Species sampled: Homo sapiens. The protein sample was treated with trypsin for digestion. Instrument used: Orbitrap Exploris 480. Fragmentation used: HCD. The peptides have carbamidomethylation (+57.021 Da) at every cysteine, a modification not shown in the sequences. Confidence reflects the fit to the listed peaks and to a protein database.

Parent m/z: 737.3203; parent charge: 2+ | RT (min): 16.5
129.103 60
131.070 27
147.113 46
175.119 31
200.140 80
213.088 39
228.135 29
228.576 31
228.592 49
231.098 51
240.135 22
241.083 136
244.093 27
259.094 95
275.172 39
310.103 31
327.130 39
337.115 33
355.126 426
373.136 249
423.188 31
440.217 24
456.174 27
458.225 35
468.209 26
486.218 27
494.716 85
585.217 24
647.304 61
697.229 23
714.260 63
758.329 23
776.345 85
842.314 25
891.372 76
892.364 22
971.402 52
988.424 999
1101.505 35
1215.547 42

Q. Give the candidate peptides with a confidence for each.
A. EENLPDENEEQK
Estimated probability: 99%

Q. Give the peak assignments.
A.
147.113 y1
275.172 y2
647.304 y5
776.345 y6
891.372 y7
988.424 y8
494.716 y8^2
1101.505 y9
1215.547 y10
259.094 b2
373.136 b3
486.218 b4
129.103 y1-18
758.329 y6-18
971.402 y8-17
241.083 b2-18
355.126 b3-18
468.209 b4-18
231.098 a2
458.225 a4
200.140 int(NL-28)
213.088 int(PD)
228.135 int(NL)
244.093 int(EN)
440.217 int(NLPD)
456.174 int(PDEN)
585.217 int(PDENE)
714.260 int(PDENEE)

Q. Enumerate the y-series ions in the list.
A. y1, y2, y5, y6, y7, y8, y9 and y10.

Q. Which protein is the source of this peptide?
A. Golgi integral membrane protein 4 (GOLIM4, O00461), residues 570 to 581.